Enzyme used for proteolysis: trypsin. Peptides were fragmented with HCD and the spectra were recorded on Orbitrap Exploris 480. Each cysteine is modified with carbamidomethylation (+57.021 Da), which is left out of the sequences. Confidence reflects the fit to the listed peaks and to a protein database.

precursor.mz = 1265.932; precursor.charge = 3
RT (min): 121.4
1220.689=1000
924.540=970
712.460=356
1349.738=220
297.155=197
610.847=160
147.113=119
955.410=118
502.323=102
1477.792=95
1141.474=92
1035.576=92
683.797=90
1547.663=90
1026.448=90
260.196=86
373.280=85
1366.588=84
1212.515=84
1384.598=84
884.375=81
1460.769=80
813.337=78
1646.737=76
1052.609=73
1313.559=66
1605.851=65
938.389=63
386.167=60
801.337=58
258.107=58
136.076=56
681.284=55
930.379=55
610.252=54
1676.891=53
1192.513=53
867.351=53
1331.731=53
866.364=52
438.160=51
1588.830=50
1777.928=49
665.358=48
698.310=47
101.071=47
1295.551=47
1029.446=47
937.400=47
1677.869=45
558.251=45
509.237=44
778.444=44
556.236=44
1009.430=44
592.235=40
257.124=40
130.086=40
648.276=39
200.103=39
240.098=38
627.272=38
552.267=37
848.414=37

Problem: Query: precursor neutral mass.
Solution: 3794.774 Da, where the mass equals 3 times (m/z − 1.00728).

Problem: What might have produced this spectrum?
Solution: NGPDATAADAAADATAYVENETAQQEPAQPDPIELLK
Posterior probability: 99%

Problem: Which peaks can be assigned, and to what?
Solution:
Q immonium: 101.071
y1-NH3: 130.086
Y immonium: 136.076
y1: 147.113
AQ internal: 200.103
QE-H2O internal: 240.098
QQ internal: 257.124
QE internal: 258.107
y2: 260.196
PAQ internal: 297.155
y3: 373.280
QQE internal: 386.167
b5-NH3: 438.160
y4: 502.323
PAQPD internal: 509.237
PDPIE internal: 552.267
b6: 556.236
b7-NH3: 610.252
y11++: 610.847
b7: 627.272
b8-NH3: 681.284
b8: 698.310
y6: 712.460
b9: 813.337
b10-H2O: 866.364
b10-NH3: 867.351
b10: 884.375
y8: 924.540
b11-H2O: 937.400
b11-NH3: 938.389
b11: 955.410
b12-NH3: 1009.430
b12: 1026.448
y9-NH3: 1035.576
b13: 1141.474
b14: 1212.515
y11: 1220.689
b15-H2O: 1295.551
b15: 1313.559
y12-H2O: 1331.731
y12: 1349.738
b16-H2O: 1366.588
b16: 1384.598
y13-NH3: 1460.769
y13: 1477.792
b17: 1547.663
y14-NH3: 1588.830
y14: 1605.851
b18: 1646.737
y15: 1676.891
y16: 1777.928

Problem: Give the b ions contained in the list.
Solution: b6, b7, b8, b9, b10, b11, b12, b13, b14, b15, b16, b17 and b18.